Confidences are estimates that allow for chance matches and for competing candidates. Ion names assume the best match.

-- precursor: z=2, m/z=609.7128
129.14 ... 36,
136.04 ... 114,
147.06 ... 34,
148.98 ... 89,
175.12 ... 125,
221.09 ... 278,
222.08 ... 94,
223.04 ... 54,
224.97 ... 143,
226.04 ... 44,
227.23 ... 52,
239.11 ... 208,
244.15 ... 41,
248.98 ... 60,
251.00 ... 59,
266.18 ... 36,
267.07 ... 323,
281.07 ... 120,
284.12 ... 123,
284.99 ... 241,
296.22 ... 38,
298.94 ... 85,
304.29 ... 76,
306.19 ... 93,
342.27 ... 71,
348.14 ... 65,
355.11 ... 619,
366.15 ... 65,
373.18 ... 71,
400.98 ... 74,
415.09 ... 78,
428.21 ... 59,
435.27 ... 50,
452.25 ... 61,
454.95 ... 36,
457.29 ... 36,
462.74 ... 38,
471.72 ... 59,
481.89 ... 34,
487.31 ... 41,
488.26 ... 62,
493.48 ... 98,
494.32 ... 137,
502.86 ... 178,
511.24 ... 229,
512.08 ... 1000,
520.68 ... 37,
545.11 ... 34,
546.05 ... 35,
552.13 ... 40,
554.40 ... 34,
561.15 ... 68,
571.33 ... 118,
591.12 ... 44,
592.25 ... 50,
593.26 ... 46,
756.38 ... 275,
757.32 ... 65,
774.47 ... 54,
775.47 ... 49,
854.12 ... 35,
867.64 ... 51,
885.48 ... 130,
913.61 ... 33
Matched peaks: {"y1 +R": 175.12, "y2 +E": 304.29, "b2 +HE": 267.07, "b4 +GK": 452.25, "y3-H3PO4": 373.18, "y4-H3PO4": 488.26, "b2-H2O": 248.98, "b3-H2O": 306.19, "b4-NH3": 435.27, "a2": 239.11, "a3": 296.22}
Call: HEGKT[Phospho]DS[Phospho]ER [confident]
Mods: phosphorylation on T5 and phosphorylation on S7
Calculated mass: 1217.4115 Da
Precursor error: -0.4 ppm
Matched intensity: 17%
Taxon: Mus musculus

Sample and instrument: organism=Mus musculus. Measured on Orbitrap Fusion Lumos. Fragment tolerance: 0.5 m/z.